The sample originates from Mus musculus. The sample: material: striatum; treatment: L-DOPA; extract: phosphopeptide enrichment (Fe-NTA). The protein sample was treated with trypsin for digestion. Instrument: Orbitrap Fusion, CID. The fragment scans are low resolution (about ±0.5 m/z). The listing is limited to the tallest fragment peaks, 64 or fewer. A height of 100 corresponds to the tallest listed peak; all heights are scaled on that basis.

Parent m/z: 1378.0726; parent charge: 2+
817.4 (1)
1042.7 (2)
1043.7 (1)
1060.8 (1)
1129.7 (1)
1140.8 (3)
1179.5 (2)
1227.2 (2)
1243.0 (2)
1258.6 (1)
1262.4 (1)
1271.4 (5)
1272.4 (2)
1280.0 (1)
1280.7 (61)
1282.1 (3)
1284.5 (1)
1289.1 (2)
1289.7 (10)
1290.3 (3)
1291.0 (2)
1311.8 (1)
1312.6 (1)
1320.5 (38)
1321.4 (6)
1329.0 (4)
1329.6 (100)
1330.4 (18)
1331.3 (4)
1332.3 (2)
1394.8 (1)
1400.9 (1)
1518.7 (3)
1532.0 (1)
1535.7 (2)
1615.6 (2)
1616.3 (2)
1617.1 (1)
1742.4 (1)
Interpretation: (tmt)-AEEEGGS(ph)EEEGSDRS(ph)PQESK(tmt) (prob. 0.55) or something unlisted (prob. 0.45)
Neutral mass: 2754.131 Da
Assignments: y7 (1140.8), y7-98 (1042.7), b10-98 (1258.6), y7-98 M+1 (1043.7)